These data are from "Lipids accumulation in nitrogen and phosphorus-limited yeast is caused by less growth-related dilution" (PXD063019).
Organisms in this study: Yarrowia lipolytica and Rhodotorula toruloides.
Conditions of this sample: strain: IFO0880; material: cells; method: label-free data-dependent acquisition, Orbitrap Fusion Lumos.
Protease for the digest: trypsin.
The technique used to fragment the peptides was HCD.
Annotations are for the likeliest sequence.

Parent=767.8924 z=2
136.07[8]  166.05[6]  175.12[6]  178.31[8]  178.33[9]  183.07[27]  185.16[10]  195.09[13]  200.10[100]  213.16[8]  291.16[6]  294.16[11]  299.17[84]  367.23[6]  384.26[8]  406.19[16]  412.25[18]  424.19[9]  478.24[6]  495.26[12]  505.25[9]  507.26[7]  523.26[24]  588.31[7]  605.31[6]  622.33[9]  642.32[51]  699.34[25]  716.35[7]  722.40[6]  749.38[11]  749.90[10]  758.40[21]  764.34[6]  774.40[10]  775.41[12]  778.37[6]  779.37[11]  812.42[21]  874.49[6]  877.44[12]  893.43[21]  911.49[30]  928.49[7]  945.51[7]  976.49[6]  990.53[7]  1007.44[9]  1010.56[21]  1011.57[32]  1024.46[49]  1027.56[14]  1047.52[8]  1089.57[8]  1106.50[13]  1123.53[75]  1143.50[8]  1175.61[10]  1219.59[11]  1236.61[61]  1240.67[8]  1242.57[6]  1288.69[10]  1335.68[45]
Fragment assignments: y7 = 642.32; y8 = 779.37; y9 = 893.43; y10 = 1024.46; y11 = 1123.53; y12 = 1236.61; y13 = 1335.68; b2 = 200.10; b3 = 299.17; b4 = 412.25; b9 = 990.53; b10 = 1047.52; b11 = 1175.61; b11++ = 588.31; b12 = 1288.69; y10-NH3 = 1007.44; y11-NH3 = 1106.50; y12-NH3 = 1219.59; b2-NH3 = 183.07; a4 = 384.26; int(VI-CO) = 185.16; int(VI) = 213.16
Interpretation: AQVIVMNHPGQIGNG (99%)
Modifications: none
Calculated monoisotopic mass: 1533.7722 Da
Precursor error: -1.3 ppm
Share of listed intensity explained: 58%
Bonds covered: 11 of 14
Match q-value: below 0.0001
Observed mass: 1533.770 Da
Order not shown by the fragments: A1-Q2, G13-G15